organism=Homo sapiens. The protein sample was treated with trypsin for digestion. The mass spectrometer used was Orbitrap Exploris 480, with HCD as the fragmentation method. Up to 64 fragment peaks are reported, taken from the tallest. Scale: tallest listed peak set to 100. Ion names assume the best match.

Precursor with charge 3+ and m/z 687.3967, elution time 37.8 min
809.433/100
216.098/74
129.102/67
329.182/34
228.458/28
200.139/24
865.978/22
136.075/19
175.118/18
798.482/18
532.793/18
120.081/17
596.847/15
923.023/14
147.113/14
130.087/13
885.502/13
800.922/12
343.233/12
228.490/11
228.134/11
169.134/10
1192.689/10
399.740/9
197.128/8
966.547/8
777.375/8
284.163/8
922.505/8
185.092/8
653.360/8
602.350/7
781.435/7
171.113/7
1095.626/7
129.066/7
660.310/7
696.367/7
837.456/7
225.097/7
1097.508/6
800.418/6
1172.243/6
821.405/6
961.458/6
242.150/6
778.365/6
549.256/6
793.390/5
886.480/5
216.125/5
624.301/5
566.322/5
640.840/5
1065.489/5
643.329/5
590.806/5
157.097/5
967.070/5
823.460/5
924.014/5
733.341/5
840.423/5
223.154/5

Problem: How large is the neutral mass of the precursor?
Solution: Applying (m/z − 1.00728) × 3 yields 2059.168 Da.

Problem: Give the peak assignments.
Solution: 129.102 -> y1-H2O, 130.087 -> y1-NH3, 147.113 -> y1, 157.097 -> b3^2+, 343.233 -> y3, 399.740 -> y8^2+, 596.847 -> y12^2+, 602.350 -> y6, 653.360 -> b7, 781.435 -> y8-NH3, 798.482 -> y8, 865.978 -> y18-NH3^2+, 885.502 -> y9, 923.023 -> y19^2+, 966.547 -> y20^2+, 1095.626 -> y11, 1192.689 -> y12

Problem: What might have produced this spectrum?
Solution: KSPSGPVKSPPLSPVGTTPVK
Reliability: 0.99

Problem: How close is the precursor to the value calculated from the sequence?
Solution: The calculated value is m/z 687.3965, and the resulting error is +0.3 ppm.